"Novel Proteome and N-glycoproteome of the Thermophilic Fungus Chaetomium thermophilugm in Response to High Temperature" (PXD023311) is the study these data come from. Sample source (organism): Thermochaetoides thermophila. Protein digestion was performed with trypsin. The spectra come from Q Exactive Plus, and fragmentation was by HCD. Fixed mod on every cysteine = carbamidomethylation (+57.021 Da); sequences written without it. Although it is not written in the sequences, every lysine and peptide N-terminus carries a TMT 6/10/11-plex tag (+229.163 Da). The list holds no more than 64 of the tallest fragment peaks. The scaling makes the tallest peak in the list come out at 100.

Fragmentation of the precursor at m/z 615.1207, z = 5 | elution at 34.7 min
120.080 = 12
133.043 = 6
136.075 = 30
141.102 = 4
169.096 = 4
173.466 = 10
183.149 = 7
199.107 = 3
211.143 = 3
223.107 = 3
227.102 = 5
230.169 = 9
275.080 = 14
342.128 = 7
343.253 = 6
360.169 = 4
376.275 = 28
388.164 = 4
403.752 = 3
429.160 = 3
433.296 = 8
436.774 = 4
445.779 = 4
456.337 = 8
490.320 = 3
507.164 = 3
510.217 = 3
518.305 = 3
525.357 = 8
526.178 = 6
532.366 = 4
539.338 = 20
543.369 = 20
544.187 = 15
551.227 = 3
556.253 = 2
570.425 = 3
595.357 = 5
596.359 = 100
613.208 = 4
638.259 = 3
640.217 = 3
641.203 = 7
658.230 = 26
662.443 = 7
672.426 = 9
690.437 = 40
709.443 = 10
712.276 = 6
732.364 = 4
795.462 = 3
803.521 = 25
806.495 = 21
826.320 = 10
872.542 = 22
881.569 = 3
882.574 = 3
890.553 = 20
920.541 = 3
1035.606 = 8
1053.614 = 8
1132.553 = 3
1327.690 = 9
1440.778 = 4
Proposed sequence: IISFLSYCGGLPAPEDSDNPLGYK
Estimated probability: 99%
Next best: none in contention
Modified residues: only the fixed ones; Monoisotopic mass: 3070.5727 Da; Intensity explained: 83%; Species: Chaetomium thermophilum; Observed mass: 3070.567 Da
Fragment assignments:
ion	m/z
Imm-F	120.08
Imm-C(cam)	133.04
Imm-Y	136.08
int(PA-28)	141.10
int(PA)	169.10
int(LP-28)	183.15
int(PE-28)	199.11
int(LP)	211.14
int(PE)	227.10
cleaved tag	230.17
int(CGG)	275.08
int(PED)	342.13
b_1	343.25
y_1	376.28
int(CGGL)	388.16
y_5^2+	403.75
int(PEDS)	429.16
b_2	456.34
int(PAPED)	510.22
b_3-18	525.36
y_2	539.34
b_3	543.37
int(PEDSD)	544.19
y_3	596.36
int(PEDSDN)	658.23
a_4	662.44
b_4-18	672.43
b_4	690.44
y_4	709.44
y_11^2+	732.36
b_5	803.52
y_5	806.50
b_6-18	872.54
b_6	890.55
y_6	920.54
b_7-18	1035.61
b_7	1053.61
b_10	1327.69
b_11	1440.78